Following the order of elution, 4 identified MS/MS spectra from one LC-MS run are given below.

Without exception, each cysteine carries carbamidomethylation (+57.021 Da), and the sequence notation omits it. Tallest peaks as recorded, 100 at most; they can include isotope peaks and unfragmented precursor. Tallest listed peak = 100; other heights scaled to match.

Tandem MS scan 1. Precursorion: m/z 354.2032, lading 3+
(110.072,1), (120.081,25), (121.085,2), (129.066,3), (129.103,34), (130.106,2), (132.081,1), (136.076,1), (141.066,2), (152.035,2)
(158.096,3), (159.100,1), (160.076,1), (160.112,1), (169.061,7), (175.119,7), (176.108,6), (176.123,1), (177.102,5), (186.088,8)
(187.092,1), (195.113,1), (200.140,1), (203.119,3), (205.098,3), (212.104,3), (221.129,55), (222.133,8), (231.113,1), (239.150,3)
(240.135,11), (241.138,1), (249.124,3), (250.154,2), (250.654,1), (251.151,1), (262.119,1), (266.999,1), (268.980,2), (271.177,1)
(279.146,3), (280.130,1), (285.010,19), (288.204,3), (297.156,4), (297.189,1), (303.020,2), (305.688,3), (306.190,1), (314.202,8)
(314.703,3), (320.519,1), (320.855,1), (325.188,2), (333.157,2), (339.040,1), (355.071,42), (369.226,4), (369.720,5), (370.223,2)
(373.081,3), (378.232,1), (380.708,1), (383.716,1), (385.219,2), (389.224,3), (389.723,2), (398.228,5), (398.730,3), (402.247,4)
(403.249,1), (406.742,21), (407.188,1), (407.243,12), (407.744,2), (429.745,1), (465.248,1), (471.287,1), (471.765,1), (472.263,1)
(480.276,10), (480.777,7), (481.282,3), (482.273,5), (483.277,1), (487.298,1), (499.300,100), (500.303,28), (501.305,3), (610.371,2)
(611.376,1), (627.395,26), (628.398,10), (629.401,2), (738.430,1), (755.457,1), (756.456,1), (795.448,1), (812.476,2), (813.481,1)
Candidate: TFGQKPNLR [0.99]
Formula: C47H77N15O13
Calculated mass: 1059.5825 Da
Assignments: imm. F (120.081), imm. F iso1 (121.085), y1 (175.119), y1 iso1 (176.123), internal-FG-CO (177.102), internal-GQ (186.088), internal-GQ iso1 (187.092), internal-FG (205.098), internal-PN (212.104), a2 (221.129), a2 iso1 (222.133), b2-H2O (231.113), b2 (249.124), y4²⁺ (250.154), y4²⁺ iso1 (250.654), y2-NH3 (271.177), y2 (288.204), y5-NH3²⁺ (305.688), y5-NH3²⁺ iso1 (306.190), y5²⁺ (314.202), y5²⁺ iso1 (314.703), y8³⁺ (320.519), y8³⁺ iso1 (320.855), internal-PNL (325.188), internal-FGQ (333.157), y6-NH3²⁺ (369.720), y6-NH3²⁺ iso1 (370.223), y6²⁺ (378.232), y3-NH3 (385.219), y7-NH3²⁺ (398.228), y7-NH3²⁺ iso1 (398.730), y3 (402.247), y3 iso1 (403.249), y7²⁺ (406.742), y7²⁺ iso1 (407.243), y7²⁺ iso2 (407.744), y8-NH3²⁺ (471.765), y8-NH3²⁺ iso1 (472.263), y8²⁺ (480.276), y8²⁺ iso1 (480.777), y8²⁺ iso2 (481.282), y4-NH3 (482.273), y4-NH3 iso1 (483.277), y4 (499.300), y4 iso1 (500.303), y4 iso2 (501.305), y5-NH3 (610.371), y5-NH3 iso1 (611.376), y5 (627.395), y5 iso1 (628.398), y5 iso2 (629.401), y6-NH3 (738.430), y6 (755.457), y6 iso1 (756.456), y7-NH3 (795.448), y7 (812.476), y7 iso1 (813.481)

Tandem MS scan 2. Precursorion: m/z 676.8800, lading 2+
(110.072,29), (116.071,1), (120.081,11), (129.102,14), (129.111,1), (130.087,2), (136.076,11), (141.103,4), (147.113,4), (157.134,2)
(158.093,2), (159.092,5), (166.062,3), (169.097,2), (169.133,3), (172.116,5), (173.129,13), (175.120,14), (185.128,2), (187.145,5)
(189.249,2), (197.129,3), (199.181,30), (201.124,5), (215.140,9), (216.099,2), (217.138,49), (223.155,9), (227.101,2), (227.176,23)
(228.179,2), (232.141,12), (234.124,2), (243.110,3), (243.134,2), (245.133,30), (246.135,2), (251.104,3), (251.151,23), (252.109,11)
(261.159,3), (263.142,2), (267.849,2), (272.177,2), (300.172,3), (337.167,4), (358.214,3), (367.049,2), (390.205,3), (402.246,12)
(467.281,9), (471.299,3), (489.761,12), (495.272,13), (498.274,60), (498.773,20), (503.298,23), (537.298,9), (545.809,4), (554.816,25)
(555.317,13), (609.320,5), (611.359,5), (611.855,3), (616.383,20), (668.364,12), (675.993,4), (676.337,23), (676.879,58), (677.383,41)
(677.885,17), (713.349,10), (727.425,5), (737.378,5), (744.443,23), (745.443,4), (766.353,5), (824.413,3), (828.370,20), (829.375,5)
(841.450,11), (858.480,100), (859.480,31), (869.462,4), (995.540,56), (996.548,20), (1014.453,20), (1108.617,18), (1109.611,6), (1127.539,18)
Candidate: MILHNQITGIGR [0.99]
Formula: C58H101N19O16S
Calculated mass: 1351.7394 Da
Assignments: imm. H (110.072), y1-NH3 (158.093), y1 (175.120), internal-IT-CO (187.145), internal-IT-H2O (197.129), internal-IL-CO (199.181), internal-IT (215.140), a2 (217.138), internal-LH-CO (223.155), internal-IL (227.176), internal-IL iso1 (228.179), y2 (232.141), internal-NQ (243.110), b2 (245.133), b2 iso1 (246.135), internal-LH (251.151), internal-HN (252.109), b3 (358.214), y4 (402.246), a4 (467.281), y9-NH3²⁺ (489.761), b4 (495.272), y9²⁺ (498.274), y9²⁺ iso1 (498.773), y5 (503.298), y10-H2O²⁺ (545.809), y10²⁺ (554.816), y10²⁺ iso1 (555.317), b5 (609.320), y11²⁺ (611.359), y6 (616.383), precursor-NH3²⁺ (668.364), precursor²⁺ (676.879), precursor²⁺ iso1 (677.383), precursor²⁺ iso2 (677.885), b6 (737.378), y7 (744.443), y7 iso1 (745.443), y8-NH3 (841.450), y8 (858.480), y8 iso1 (859.480), y9 (995.540), y9 iso1 (996.548), y10 (1108.617), y10 iso1 (1109.611)

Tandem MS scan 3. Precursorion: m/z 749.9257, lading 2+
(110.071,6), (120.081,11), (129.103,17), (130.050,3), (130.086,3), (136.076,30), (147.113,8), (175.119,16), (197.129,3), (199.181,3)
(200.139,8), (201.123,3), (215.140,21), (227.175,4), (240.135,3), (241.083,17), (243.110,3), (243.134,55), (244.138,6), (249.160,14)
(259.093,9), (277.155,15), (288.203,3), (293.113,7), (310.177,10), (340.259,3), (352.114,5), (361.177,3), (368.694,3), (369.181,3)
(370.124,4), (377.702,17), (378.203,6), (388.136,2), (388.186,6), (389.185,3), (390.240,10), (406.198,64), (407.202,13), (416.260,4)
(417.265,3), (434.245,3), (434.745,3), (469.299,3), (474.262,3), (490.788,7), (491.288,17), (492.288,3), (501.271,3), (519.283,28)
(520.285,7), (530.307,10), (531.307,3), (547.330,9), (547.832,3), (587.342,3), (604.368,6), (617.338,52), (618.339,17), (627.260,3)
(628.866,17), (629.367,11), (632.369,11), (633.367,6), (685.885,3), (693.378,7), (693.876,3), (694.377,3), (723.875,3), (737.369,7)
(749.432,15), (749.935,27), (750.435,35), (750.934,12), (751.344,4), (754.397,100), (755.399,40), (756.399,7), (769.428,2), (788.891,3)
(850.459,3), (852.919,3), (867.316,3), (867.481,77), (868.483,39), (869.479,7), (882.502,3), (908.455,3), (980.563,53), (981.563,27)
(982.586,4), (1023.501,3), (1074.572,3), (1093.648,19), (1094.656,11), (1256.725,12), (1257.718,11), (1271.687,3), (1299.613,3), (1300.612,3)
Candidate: LEYLLLHSNQLR [0.99]
Formula: C68H111N19O19
Calculated mass: 1497.8304 Da
Assignments: imm. H (110.071), imm. Y (136.076), y1 (175.119), internal-LL-CO (199.181), a2 (215.140), internal-LL (227.175), internal-NQ (243.110), b2 (243.134), b2 iso1 (244.138), internal-YL-CO (249.160), internal-YL (277.155), y2 (288.203), internal-EY (293.113), internal-LLL (340.259), y6-H2O²⁺ (368.694), y6²⁺ (377.702), y6²⁺ iso1 (378.203), b3-H2O (388.186), b3-H2O iso1 (389.185), internal-YLL (390.240), b3 (406.198), b3 iso1 (407.202), y3 (416.260), y7²⁺ (434.245), y7²⁺ iso1 (434.745), y8²⁺ (490.788), a4 (491.288), a4 iso1 (492.288), b4-H2O (501.271), b4 (519.283), b4 iso1 (520.285), y4 (530.307), y4 iso1 (531.307), y9²⁺ (547.330), y9²⁺ iso1 (547.832), a5 (604.368), y5 (617.338), y5 iso1 (618.339), y10²⁺ (628.866), y10²⁺ iso1 (629.367), b5 (632.369), b5 iso1 (633.367), y11²⁺ (693.378), y11²⁺ iso1 (693.876), y11²⁺ iso2 (694.377), y6-NH3 (737.369), y6 (754.397), y6 iso1 (755.399), y6 iso2 (756.399), y7-NH3 (850.459), y7 (867.481), y7 iso1 (868.483), y7 iso2 (869.479), b7 (882.502), y8 (980.563), y8 iso1 (981.563), y9 (1093.648), y9 iso1 (1094.656), y10 (1256.725), y10 iso1 (1257.718)

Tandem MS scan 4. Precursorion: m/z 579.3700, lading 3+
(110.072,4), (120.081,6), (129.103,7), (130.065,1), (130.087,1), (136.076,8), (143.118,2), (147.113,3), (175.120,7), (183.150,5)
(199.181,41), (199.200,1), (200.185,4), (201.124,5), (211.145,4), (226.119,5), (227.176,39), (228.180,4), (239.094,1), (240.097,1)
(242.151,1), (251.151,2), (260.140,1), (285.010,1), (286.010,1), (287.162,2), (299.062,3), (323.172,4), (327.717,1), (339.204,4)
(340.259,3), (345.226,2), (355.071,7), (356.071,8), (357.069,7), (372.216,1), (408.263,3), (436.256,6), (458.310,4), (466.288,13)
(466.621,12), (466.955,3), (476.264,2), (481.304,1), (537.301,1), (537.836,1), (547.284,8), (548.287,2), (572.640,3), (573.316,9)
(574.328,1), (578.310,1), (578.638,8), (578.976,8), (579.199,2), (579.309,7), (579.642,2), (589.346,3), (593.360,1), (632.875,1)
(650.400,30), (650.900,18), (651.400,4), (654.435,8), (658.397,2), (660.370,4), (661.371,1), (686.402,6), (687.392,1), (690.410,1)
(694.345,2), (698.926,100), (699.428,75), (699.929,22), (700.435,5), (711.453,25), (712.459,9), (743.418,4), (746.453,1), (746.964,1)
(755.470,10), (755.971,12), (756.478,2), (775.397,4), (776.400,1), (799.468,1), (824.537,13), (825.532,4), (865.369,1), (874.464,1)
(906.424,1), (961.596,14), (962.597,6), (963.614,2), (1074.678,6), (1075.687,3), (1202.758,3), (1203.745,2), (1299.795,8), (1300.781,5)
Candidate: LLLPPQLHLGPVLAVR [0.99]
Formula: C83H142N22O18
Calculated mass: 1735.0872 Da
Assignments: imm. H (110.072), y1 (175.120), internal-LP-CO (183.150), a2 (199.181), a2 iso1 (200.185), internal-LP (211.145), internal-PQ (226.119), b2 (227.176), b2 iso1 (228.180), internal-QL (242.151), internal-LH (251.151), internal-PPQ (323.172), y6²⁺ (327.717), internal-PQL (339.204), b3 (340.259), y3 (345.226), internal-LPPQ (436.256), y4 (458.310), y13³⁺ (466.288), y13³⁺ iso1 (466.621), y13³⁺ iso2 (466.955), internal-PQLH (476.264), y9²⁺ (481.304), internal-PPQLH (573.316), internal-PQLHL (589.346), y11-NH3²⁺ (593.360), y12²⁺ (650.400), y12²⁺ iso1 (650.900), y12²⁺ iso2 (651.400), y6 (654.435), internal-PPQLHL (686.402), y13-NH3²⁺ (690.410), y13²⁺ (698.926), y13²⁺ iso1 (699.428), y13²⁺ iso2 (699.929), y13²⁺ iso3 (700.435), y7 (711.453), y7 iso1 (712.459), y14-NH3²⁺ (746.964), y14²⁺ (755.470), y14²⁺ iso1 (755.971), y14²⁺ iso2 (756.478), y8 (824.537), y9 (961.596), y9 iso1 (962.597), y10 (1074.678), y10 iso1 (1075.687), y12 (1299.795)

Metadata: Origin (species): Homo sapiens. The fragmentation method was HCD.